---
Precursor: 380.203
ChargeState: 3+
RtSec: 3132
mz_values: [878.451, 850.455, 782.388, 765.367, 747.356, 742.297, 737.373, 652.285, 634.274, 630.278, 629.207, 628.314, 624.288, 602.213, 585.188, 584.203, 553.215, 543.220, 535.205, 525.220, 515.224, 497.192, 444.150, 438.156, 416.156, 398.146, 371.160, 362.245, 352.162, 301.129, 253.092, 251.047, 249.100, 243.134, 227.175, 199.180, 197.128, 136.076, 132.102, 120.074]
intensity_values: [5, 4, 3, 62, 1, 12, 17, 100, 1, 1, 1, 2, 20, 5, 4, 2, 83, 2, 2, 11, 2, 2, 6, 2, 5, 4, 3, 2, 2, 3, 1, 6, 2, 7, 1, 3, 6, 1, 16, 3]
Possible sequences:
1. HYDHVLIEL: secure
Bond coverage: 7 of 8; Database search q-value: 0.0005; Protein match: DNA replication licensing factor MCM6 (MCM6, Q14566); Protein's organism: Homo sapiens; Measured neutral mass: 1137.587 Da; Order not shown by the fragments: H1-Y2
Annotation: y1 (132.102); b2 (301.129); b3 (416.156); b4 (553.215); b5 (652.285); b6 (765.367); b7 (878.451); y2-18 (243.134); b3-18 (398.146); b4-18 (535.205); b5-18 (634.274); b6-18 (747.356); a4 (525.220); a5 (624.288); a6 (737.373); a7 (850.455); internal LI-28 (199.180); internal LI (227.175); internal DH (253.092); internal DHV (352.162); internal YDHV (515.224); imm. Y (136.076)

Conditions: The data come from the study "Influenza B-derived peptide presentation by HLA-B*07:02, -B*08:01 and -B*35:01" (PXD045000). Species sampled: Homo sapiens. The sample: strain: C1R.B*35:01; material: B-lymphoblastoid cells; genotype: transfected with HLA-B*35:01; treatment: uninfected; extract: HLA class I peptides immunopurified with W6/32 antibody; fraction: pool 7. No protease digestion was performed before the peptides were measured. Data acquired on Q Exactive.